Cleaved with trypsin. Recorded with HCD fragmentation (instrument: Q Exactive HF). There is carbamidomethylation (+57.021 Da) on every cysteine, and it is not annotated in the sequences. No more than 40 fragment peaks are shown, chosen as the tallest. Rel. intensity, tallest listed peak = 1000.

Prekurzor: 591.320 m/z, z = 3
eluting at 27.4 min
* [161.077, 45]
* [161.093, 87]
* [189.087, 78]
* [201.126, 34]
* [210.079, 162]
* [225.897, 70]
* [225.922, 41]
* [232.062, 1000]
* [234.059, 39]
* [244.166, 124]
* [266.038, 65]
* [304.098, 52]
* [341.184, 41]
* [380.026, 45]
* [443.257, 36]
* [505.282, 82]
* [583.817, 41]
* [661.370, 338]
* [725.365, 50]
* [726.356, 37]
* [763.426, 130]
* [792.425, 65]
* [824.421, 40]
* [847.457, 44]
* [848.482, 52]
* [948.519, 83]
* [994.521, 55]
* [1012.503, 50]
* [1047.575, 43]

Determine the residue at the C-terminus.
K, lysine.

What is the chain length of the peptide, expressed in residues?
Residue count: 17.

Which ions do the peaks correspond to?
244.166 = y2 +PK, 505.282 = y4 +FN, 661.370 = y6 +GV, 847.457 = y8 +SV, 948.519 = y9 +T, 1047.575 = y10 +V, 792.425 = y15++, 189.087 = b2 +ST, 725.365 = b7, 824.421 = b8 +V, 1012.503 = b10 +TS, 341.184 = y3-NH3, 161.093 = a2

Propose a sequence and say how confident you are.
STGQTHIVTSVGVFNPK
Confidence in the match: high, 99%

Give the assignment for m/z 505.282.
m/z 505.282 is assigned as y4, that is, the last 4 residues (FNPK), charge 1+.

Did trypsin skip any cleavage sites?
The peptide contains none.